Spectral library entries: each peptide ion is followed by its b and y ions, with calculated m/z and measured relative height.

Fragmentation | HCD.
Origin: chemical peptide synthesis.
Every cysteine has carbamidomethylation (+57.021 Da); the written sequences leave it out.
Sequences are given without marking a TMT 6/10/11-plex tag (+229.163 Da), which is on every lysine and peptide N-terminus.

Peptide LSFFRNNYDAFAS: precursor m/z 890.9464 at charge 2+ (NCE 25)
mass=177.087, height=10 (y2)
mass=324.155, height=30 (y3)
mass=343.254, height=140 (b1)
mass=430.286, height=60 (b2)
mass=497.787, height=20 (b6²⁺)
mass=554.809, height=30 (b7²⁺)
mass=577.355, height=30 (b3)
mass=636.340, height=50 (b8²⁺)
mass=693.854, height=999 (b9²⁺)
mass=724.423, height=30 (b4)
mass=729.372, height=360 (b10²⁺)
mass=802.907, height=679 (b11²⁺)
mass=838.425, height=809 (b12²⁺)
mass=880.524, height=30 (b5)
mass=1204.538, height=10 (y10)
mass=1438.639, height=40 (y12)
mass=1457.737, height=10 (b10)

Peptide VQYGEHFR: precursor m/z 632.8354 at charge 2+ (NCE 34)
mass=175.119, height=889 (y1)
mass=322.187, height=160 (y2)
mass=329.239, height=559 (b1)
mass=457.297, height=350 (b2)
mass=459.246, height=599 (y3)
mass=472.245, height=629 (b6²⁺)
mass=545.780, height=160 (b7²⁺)
mass=620.361, height=170 (b3)
mass=645.310, height=160 (y5)
mass=677.382, height=180 (b4)
mass=806.425, height=999 (b5)
mass=808.374, height=260 (y6)
mass=936.432, height=589 (y7)
mass=943.484, height=420 (b6)
mass=1090.552, height=310 (b7)

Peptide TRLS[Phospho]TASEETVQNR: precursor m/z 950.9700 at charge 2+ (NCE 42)
mass=175.119, height=999 (y1)
mass=289.162, height=180 (y2)
mass=331.218, height=340 (b1)
mass=417.220, height=190 (y3)
mass=487.319, height=629 (b2)
mass=516.289, height=210 (y4)
mass=600.403, height=90 (b3)
mass=617.337, height=509 (y5)
mass=746.379, height=350 (y6)
mass=962.454, height=130 (y8)
mass=1033.491, height=110 (y9)
mass=1134.539, height=130 (y10)

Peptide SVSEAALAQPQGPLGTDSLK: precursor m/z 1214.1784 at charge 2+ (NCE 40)
mass=317.202, height=290 (b1)
mass=376.276, height=390 (y1)
mass=416.271, height=220 (b2)
mass=489.360, height=120 (y2)
mass=503.303, height=200 (b3)
mass=576.392, height=490 (y3)
mass=632.345, height=599 (b4)
mass=671.382, height=10 (y11²⁺)
mass=691.419, height=110 (y4)
mass=703.382, height=729 (b5)
mass=774.419, height=999 (b6)
mass=792.466, height=80 (y5)
mass=849.488, height=240 (y6)
mass=887.504, height=609 (b7)
mass=958.541, height=370 (b8)
mass=962.572, height=40 (y7)
mass=1059.625, height=180 (y8)
mass=1086.599, height=170 (b9)
mass=1116.646, height=240 (y9)
mass=1183.652, height=20 (b10)
mass=1244.705, height=30 (y10)
mass=1311.711, height=20 (b11)
mass=1341.758, height=290 (y11)
mass=1540.853, height=20 (y13)

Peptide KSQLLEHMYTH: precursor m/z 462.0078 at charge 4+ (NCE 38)
mass=156.077, height=999 (y1)
mass=257.124, height=190 (y2)
mass=294.218, height=70 (b1²⁺)
mass=337.734, height=100 (b2²⁺)
mass=344.647, height=100 (y5²⁺)
mass=401.763, height=799 (b3²⁺)
mass=420.188, height=100 (y3)
mass=432.268, height=150 (b7³⁺)
mass=458.305, height=629 (b4²⁺)
mass=514.847, height=380 (b5²⁺)
mass=551.228, height=110 (y4)
mass=579.368, height=559 (b6²⁺)
mass=587.428, height=20 (b1)
mass=647.898, height=80 (b7²⁺)
mass=688.287, height=30 (y5)
mass=802.519, height=20 (b3)
mass=915.603, height=10 (b4)
mass=1157.729, height=20 (b6)

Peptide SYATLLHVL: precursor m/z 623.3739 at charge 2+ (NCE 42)
mass=132.102, height=10 (y1)
mass=231.170, height=50 (y2)
mass=317.202, height=90 (b1)
mass=368.229, height=60 (y3)
mass=480.266, height=130 (b2)
mass=508.292, height=20 (b7²⁺)
mass=551.303, height=280 (b3)
mass=652.350, height=999 (b4)
mass=765.434, height=999 (b5)
mass=878.518, height=450 (b6)

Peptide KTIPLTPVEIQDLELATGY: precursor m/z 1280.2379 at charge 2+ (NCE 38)
mass=182.081, height=50 (y1)
mass=239.103, height=50 (y2)
mass=340.150, height=70 (y3)
mass=587.428, height=200 (b1)
mass=688.476, height=340 (b2)
mass=719.458, height=999 (b9²⁺)
mass=776.000, height=220 (b10²⁺)
mass=801.560, height=689 (b3)
mass=840.029, height=80 (b11²⁺)
mass=897.542, height=599 (b12²⁺)
mass=898.613, height=40 (b4)
mass=954.085, height=70 (b13²⁺)
mass=1011.697, height=220 (b5)
mass=1018.606, height=50 (b14²⁺)
mass=1112.744, height=559 (b6)
mass=1308.865, height=80 (b8)
mass=1437.908, height=100 (b9)
mass=1550.992, height=20 (b10)

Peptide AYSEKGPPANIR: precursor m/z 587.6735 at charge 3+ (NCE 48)
mass=175.119, height=999 (y1)
mass=288.203, height=150 (y2)
mass=301.207, height=729 (b1)
mass=402.246, height=80 (y3)
mass=464.271, height=380 (b2)
mass=473.283, height=50 (y4)
mass=519.305, height=240 (b5²⁺)
mass=541.338, height=40 (y8²⁺)
mass=547.816, height=799 (b6²⁺)
mass=551.303, height=260 (b3)
mass=570.336, height=140 (y5)
mass=596.342, height=110 (b7²⁺)
mass=605.859, height=20 (y9²⁺)
mass=644.869, height=20 (b8²⁺)
mass=649.375, height=30 (y10²⁺)
mass=667.389, height=200 (y6)
mass=680.345, height=190 (b4)
mass=724.410, height=240 (y7)
mass=730.907, height=20 (y11²⁺)
mass=737.409, height=70 (b10²⁺)
mass=1081.668, height=10 (y8)

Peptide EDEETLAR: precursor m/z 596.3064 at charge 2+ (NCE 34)
mass=175.119, height=999 (y1)
mass=246.156, height=80 (y2)
mass=359.213, height=140 (b1)
mass=460.288, height=390 (y4)
mass=474.240, height=559 (b2)
mass=589.330, height=260 (y5)
mass=603.282, height=280 (b3)
mass=718.373, height=589 (y6)
mass=732.325, height=519 (b4)
mass=833.373, height=969 (b5)
mass=946.457, height=430 (b6)
mass=1017.494, height=440 (b7)